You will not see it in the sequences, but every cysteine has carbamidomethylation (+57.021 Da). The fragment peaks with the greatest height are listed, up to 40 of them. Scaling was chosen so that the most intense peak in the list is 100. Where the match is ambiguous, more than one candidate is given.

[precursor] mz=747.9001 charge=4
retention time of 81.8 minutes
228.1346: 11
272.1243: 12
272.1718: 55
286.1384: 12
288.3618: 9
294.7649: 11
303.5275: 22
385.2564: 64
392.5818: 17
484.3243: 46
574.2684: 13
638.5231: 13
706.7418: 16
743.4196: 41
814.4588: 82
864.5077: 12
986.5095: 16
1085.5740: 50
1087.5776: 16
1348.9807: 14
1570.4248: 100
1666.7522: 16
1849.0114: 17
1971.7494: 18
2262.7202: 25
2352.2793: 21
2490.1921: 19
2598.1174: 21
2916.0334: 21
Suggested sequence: QVTTPFGKPSDTLVEGFVGDVACVVLPR
Posterior probability: 0.90
Monoisotopic mass: 2987.5426 Da; Precursor error: +9.6 ppm; Intensity explained: 47%; Residues the ladder does not order: Q1-V2, T3-V18, G19-V21, C23-V24, P27-R28
Identified fragments: 228.1346 b2, 272.1243 internal VGD, 272.1718 y2, 286.1384 internal VEG, 385.2564 y3, 484.3243 y4, 743.4196 y6, 814.4588 y7, 1085.5740 y10

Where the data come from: The sample derives from Schistosoma mansoni. Sample details: material: esophageal fragment; time: adult, 45 days after mouse infection. The digesting enzyme was trypsin.